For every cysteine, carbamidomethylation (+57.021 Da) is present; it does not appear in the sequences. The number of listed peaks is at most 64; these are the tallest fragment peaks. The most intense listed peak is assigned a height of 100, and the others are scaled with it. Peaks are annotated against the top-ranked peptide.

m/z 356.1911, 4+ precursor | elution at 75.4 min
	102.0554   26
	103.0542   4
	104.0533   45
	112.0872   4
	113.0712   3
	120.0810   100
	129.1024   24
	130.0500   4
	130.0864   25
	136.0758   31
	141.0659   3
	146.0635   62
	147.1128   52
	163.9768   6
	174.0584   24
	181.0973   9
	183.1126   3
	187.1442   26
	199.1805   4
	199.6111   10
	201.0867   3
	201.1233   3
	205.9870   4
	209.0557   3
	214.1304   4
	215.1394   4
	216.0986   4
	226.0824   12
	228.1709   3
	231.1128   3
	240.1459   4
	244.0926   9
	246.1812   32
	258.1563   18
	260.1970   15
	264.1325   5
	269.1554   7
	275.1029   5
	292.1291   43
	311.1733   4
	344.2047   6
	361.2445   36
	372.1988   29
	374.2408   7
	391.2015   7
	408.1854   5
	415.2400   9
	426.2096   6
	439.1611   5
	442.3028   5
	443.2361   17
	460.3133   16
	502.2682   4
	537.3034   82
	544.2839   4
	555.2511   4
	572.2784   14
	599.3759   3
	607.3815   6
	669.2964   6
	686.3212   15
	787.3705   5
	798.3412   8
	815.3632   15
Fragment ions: 147.1128 (y1) | 260.1970 (y2) | 361.2445 (y3) | 460.3133 (y4) | 607.3815 (y5) | 258.1563 (b2) | 372.1988 (b3) | 443.2361 (b4) | 572.2784 (b5) | 686.3212 (b6) | 815.3632 (b7) | 408.1854 (b7++) | 129.1024 (y1-H2O) | 130.0864 (y1-NH3) | 442.3028 (y4-H2O) | 240.1459 (b2-H2O) | 426.2096 (b4-NH3) | 555.2511 (b5-NH3) | 669.2964 (b6-NH3) | 798.3412 (b7-NH3) | 344.2047 (a3) | 415.2400 (a4) | 544.2839 (a5) | 787.3705 (a7) | 183.1126 (int VT-H2O) | 187.1442 (int TI-CO) | 201.0867 (int AE) | 201.1233 (int VT) | 215.1394 (int TI) | 216.0986 (int TN) | 226.0824 (int EN-H2O) | 244.0926 (int EN) | 102.0554 (immonium E) | 112.0872 (immonium R-NH3) | 120.0810 (immonium F)
Leading candidate: RTNAENEFVTIK
Est. probability: 0.99
Modifications: none; Precursor mass error: +3.0 ppm; Intensity explained: 56%; Protein match: Keratin, type II cytoskeletal 1 (KRT1, P04264); Position in protein: 277-288; Neutral mass: 1420.735 Da; Residues whose order the peaks leave open: R1-T2

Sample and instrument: Biological source: Homo sapiens. The protein sample was treated with trypsin for digestion. The fragments were produced by HCD.